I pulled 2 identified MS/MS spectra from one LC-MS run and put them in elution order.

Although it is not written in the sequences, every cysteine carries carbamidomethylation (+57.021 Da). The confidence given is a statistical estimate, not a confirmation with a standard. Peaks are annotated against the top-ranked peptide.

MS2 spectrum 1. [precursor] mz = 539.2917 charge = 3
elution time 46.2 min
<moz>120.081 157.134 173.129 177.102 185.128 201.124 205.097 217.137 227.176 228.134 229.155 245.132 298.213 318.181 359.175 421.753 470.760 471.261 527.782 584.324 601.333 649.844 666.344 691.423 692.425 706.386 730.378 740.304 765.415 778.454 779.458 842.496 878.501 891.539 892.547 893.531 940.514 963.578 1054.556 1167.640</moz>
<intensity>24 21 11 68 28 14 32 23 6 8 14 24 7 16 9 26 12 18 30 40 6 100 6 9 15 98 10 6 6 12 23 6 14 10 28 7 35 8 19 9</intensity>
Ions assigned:
y4 601.33
y5 730.38
y7 940.51
y7 2+ 470.76
y8 1054.56
y8 2+ 527.78
y9 1167.64
y9 2+ 584.32
y10 2+ 649.84
y11 2+ 706.39
y11 3+ 471.26
b2 205.10
b3 318.18
a2 177.10
internal-IM-CO 217.14
internal-IN 228.13
internal-IM 245.13
internal-MIN 359.18
imm. F 120.08
First choice: GFIMINPLEYKYK
How sure: near certain

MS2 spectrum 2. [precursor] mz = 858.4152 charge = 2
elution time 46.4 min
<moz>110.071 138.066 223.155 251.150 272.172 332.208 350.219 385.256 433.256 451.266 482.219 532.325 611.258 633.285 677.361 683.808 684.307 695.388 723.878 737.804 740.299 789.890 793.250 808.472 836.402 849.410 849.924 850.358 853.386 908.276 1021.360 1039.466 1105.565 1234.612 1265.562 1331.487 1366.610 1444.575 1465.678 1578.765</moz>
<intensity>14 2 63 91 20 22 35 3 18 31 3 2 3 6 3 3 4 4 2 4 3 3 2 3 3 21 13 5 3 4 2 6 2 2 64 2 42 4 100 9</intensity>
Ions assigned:
y3 482.22
y4 611.26
y5 740.30
y6 853.39
y7 1039.47
y9 1265.56
y9 2+ 633.29
y10 1366.61
y10 2+ 683.81
y11 1465.68
y12 1578.77
y12 2+ 789.89
b2 251.15
b3 350.22
b4 451.27
b6 677.36
b9 1105.57
b10 1234.61
b3-H2O 332.21
b4-H2O 433.26
a2 223.16
precursor-H2O 2+ 849.41
imm. H 110.07
y10 2+ 13C 684.31
First choice: HIVTPEWLEECFR
How sure: near certain

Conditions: Recorded for this sample: run type: standard. The peptide ions were fragmented by HCD. Source: synthetic peptides.